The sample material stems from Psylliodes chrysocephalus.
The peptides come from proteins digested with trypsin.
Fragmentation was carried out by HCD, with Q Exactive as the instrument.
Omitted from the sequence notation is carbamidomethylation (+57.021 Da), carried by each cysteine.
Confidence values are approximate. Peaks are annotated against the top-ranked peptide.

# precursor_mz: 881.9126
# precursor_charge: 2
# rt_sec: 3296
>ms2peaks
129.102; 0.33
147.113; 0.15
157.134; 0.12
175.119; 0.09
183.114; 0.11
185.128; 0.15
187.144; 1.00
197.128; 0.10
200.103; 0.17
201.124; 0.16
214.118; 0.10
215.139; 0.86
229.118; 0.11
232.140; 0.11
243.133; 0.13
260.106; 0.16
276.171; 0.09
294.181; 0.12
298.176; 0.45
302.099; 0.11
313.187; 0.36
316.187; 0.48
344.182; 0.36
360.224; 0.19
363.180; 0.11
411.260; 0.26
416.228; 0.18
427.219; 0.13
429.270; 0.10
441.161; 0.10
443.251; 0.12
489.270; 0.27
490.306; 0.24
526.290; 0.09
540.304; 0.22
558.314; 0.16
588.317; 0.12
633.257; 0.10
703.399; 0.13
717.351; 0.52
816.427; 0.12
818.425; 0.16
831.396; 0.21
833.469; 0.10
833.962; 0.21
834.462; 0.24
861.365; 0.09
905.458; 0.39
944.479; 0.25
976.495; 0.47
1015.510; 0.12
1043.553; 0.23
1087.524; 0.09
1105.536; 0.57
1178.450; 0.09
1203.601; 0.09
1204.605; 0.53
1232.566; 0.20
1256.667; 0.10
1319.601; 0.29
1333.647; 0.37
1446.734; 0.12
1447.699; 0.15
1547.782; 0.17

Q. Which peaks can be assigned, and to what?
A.
175.12,y1
232.14,y2
363.18,y3
717.35,y6
831.40,y7
944.48,y8
1015.51,y9
1232.57,y11
1319.60,y12
185.13,b2
157.13,a2

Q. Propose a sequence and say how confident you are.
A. AIMQSGCALNPWAMGR
Match probability: 95%
Probable co-eluting peptide: TITLEVEASDTIENVK [z=2] - y1 147.11, b2 215.14, b3 316.19, y3 360.22, b4 429.27, y4 489.27, b5 558.31, y6 703.40, y7 818.43, y8 905.46, y9 976.50, y10 1105.54, y11 1204.61, y12 1333.65, y13 1446.73, y14 1547.78